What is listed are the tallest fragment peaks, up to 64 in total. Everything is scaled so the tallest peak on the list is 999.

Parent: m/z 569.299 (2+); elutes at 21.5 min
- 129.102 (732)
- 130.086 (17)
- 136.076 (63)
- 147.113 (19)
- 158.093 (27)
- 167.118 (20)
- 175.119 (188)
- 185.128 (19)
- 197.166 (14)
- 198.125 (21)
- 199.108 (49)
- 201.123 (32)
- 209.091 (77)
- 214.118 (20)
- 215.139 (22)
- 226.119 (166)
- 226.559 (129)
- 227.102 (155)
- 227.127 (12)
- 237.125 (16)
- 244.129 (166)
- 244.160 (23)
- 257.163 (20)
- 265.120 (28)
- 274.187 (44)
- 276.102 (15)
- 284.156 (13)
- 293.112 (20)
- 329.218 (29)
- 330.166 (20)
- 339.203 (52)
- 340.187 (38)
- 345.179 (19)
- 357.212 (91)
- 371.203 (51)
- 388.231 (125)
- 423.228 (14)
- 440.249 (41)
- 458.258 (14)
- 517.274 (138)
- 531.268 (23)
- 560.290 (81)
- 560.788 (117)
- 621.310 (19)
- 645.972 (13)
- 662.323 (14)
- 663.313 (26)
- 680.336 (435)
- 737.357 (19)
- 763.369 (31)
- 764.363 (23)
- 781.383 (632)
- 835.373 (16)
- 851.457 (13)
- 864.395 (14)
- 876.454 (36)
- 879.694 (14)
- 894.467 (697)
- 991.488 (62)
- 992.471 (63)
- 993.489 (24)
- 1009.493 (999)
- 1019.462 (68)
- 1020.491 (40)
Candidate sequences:
1) KDLTYENVR (very strong)
Modified residues: none; Elemental formula: C49H80N14O17; Measured neutral mass: 1136.583 Da; Termini: one end was not made by the enzyme; Stretches of unproven order: none
Ion assignments: imm Y (136.08); y(1)-NH3 (158.09); y(1) (175.12); int(NV) (214.12); int(LT) (215.14); b(2)-H2O (226.12); b(2)-NH3 (227.10); int(TY-CO) (237.13); b(2) (244.13); y(2)-NH3 (257.16); int(TY) (265.12); y(2) (274.19); int(YE) (293.11); a(3) (329.22); int(DLT) (330.17); b(3)-H2O (339.20); b(3)-NH3 (340.19); b(3) (357.21); y(3)-NH3 (371.20); y(3) (388.23); b(4)-H2O (440.25); b(4) (458.26); y(4) (517.27); p-H2O++ (560.29); p-NH3++ (560.79); y(5)-H2O (662.32); y(5)-NH3 (663.31); y(5) (680.34); y(6)-H2O (763.37); y(6)-NH3 (764.36); y(6) (781.38); y(7)-H2O (876.45); y(7) (894.47); y(8)-H2O (991.49); y(8)-NH3 (992.47); y(8) (1009.49)

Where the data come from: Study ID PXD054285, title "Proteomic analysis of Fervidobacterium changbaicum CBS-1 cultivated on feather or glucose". Sample: Fervidobacterium changbaicum. Sample conditions: strain: CBS-1; genome: CP026721. Digestion of the proteins employed trypsin. Source instrument: Orbitrap Exploris 480.